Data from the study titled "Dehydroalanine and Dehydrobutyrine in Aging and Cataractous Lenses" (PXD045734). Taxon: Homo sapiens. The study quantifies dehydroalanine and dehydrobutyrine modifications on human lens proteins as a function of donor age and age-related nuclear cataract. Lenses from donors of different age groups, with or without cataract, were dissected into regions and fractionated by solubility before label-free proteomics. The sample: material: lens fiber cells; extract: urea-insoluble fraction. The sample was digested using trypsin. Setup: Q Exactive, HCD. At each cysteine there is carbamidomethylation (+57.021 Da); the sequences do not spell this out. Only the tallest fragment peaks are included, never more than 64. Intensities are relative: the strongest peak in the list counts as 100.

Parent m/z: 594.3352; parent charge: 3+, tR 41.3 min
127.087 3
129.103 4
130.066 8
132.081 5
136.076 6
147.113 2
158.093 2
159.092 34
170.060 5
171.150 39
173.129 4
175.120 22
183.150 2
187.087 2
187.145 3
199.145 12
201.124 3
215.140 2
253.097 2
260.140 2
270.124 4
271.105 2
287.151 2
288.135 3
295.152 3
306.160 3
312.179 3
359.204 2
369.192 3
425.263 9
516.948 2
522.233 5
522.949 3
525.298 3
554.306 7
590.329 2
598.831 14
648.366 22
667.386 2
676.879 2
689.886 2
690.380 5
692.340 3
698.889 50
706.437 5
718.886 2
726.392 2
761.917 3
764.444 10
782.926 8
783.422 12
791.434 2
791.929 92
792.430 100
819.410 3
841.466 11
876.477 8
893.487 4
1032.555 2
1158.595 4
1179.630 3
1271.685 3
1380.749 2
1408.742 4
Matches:
* VVWTVFREPIQ[Deamidated]LHR | 99%
Modifications: deamidation on Q11
Explained intensity: 82%
Backbone bonds with an ion: 13 of 13
Protein match: Carbonic anhydrase 4 (CA4, P22748)
Taxon: Homo sapiens
Neutral mass: 1779.984 Da
Annotation:
y1-NH3	158.093
imm(W)	159.092
a2	171.150
TV-CO internal	173.129
y1	175.120
b2	199.145
TV internal	201.124
WT-CO internal	260.140
WT-H2O internal	270.124
WT internal	288.135
y2-NH3	295.152
y2	312.179
y3	425.263
y8 2+	525.298
y4	554.306
PIQ[Deamidated]LH internal	590.329
y9 2+	598.831
y10 2+	648.366
y5	667.386
y11-H2O 2+	689.886
y11-NH3 2+	690.380
y11 2+	698.889
y6	764.444
y12-H2O 2+	782.926
y12-NH3 2+	783.422
y12 2+	791.929
y12 2+ isotope	792.430
y13 2+	841.466
y7	893.487
y8-NH3	1032.555
y9-NH3	1179.630